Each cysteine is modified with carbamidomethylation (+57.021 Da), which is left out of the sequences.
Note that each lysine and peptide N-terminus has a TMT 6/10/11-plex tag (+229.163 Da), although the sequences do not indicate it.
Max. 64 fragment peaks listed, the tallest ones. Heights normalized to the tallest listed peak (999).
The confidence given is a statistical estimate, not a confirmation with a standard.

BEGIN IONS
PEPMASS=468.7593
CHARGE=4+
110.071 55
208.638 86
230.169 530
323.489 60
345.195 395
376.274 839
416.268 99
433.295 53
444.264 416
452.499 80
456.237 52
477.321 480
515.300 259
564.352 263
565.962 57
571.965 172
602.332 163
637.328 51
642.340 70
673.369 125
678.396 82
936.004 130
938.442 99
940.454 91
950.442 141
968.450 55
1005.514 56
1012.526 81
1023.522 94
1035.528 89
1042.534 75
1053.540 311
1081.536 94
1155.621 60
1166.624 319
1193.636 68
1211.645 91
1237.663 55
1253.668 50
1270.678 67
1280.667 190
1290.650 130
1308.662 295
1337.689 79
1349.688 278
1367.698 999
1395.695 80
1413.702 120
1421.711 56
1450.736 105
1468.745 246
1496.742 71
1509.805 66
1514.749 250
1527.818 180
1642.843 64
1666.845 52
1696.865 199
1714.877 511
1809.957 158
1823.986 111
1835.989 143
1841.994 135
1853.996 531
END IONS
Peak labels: -
Call: no reliable match

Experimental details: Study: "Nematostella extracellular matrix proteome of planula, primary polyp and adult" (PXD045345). Taxonomy: Nematostella vectensis. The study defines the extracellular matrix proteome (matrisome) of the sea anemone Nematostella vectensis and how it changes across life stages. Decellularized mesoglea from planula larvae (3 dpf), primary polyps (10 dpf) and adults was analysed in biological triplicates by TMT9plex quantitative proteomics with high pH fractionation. Conditions of this sample: material: decellularized mesoglea (extracellular matrix). The proteins underwent trypsin digestion. The data come from Q Exactive.